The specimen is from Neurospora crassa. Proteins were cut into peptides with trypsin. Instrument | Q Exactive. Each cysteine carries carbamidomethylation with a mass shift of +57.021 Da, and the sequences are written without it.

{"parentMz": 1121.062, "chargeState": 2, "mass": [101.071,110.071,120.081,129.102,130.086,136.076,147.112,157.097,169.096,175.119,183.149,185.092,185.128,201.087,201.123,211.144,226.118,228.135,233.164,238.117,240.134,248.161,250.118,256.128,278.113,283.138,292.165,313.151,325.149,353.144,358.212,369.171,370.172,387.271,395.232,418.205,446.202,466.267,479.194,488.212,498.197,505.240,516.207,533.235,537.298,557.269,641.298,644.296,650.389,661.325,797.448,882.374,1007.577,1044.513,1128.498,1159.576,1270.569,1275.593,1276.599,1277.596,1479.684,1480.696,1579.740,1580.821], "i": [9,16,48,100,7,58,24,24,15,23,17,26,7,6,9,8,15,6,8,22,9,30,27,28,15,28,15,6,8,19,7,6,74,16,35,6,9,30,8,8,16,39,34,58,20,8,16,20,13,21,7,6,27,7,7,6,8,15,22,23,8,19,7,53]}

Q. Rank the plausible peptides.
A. SPANYKPSQCTPLFLAAFTK
Confidence: 0.90

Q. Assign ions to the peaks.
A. imm Q = 101.071; imm F = 120.081; y(1)-H2O = 129.102; y(1)-NH3 = 130.086; imm Y = 136.076; y(1) = 147.112; a(2) = 157.097; internal PA = 169.096; internal PL-CO = 183.149; b(2) = 185.092; internal LA = 185.128; internal PL = 211.144; a(3) = 228.135; b(3)-H2O = 238.117; y(2) = 248.161; internal NY-CO = 250.118; b(3) = 256.128; internal NY = 278.113; internal PAN = 283.138; internal YK = 292.165; internal PSQ = 313.151; b(4)-NH3 = 353.144; internal PLF = 358.212; b(4) = 370.172; y(3) = 395.232; internal PANY = 446.202; y(4) = 466.267; a(5) = 505.240; b(5)-NH3 = 516.207; b(5) = 533.235; y(5) = 537.298; b(6)-NH3 = 644.296; y(6) = 650.389; b(6) = 661.325; y(7) = 797.448; y(9) = 1007.577; y(14) = 1580.821

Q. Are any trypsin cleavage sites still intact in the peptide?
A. Zero.

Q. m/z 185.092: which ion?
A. At m/z 185.092 the ion is b(2), which denotes the first 2 residues (SP), charge 1+.

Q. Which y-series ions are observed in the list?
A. y1, y2, y3, y4, y5, y6, y7, y9 and y14.